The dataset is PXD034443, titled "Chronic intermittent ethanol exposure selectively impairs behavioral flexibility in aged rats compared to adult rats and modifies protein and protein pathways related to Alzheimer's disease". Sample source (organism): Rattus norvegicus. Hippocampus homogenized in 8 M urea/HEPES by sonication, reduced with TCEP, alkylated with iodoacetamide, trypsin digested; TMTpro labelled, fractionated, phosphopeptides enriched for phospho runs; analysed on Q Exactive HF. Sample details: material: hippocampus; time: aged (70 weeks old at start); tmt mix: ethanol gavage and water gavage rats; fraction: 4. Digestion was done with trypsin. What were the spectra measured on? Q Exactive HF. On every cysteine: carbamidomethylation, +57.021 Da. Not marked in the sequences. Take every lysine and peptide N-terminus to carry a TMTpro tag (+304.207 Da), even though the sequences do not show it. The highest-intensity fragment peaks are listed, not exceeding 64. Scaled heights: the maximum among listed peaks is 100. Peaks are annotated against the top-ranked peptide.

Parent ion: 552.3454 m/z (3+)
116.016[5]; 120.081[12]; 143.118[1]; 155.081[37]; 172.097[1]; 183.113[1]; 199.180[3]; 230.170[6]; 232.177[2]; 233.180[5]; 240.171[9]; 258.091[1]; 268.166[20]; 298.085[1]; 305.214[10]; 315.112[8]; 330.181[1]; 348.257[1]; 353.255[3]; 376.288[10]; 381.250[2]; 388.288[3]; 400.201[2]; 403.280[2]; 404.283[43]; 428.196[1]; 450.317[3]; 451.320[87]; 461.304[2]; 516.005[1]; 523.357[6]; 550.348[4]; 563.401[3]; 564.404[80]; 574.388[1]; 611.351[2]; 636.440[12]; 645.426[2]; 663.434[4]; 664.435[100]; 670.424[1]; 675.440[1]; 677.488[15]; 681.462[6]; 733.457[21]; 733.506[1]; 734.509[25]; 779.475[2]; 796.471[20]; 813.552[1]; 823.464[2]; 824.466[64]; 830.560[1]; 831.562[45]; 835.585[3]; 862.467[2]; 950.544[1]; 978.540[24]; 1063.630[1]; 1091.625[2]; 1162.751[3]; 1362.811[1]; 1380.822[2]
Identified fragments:
ion	m/z
y1 +K	451.32
y2 +L	564.40
y3 +L	677.49
y4 +G	734.51
y5 +P	831.56
b1 +V	404.28
b3 +FL	664.44
b4 +C	824.47
b6 +PG	978.54
b7 +L	1091.63
a1	376.29
a2	523.36
a3	636.44
a4	796.47
a6	950.54
a7	1063.63
int. PG	155.08
int. CP	258.09
int. PGL	268.17
int. CPG	315.11
int. PGLL	381.25
int. LCPG	428.20
immonium F	120.08
intact tag	305.21
Proposed peptide: VFLCPGLLK (near certain)
Monoisotopic mass: 1654.0137 Da
Mass error: +0.4 ppm
Explained intensity: 84%
Bonds covered: 7 of 8
Precursor neutral mass: 1654.014 Da
Residues the ladder does not order: F2-L3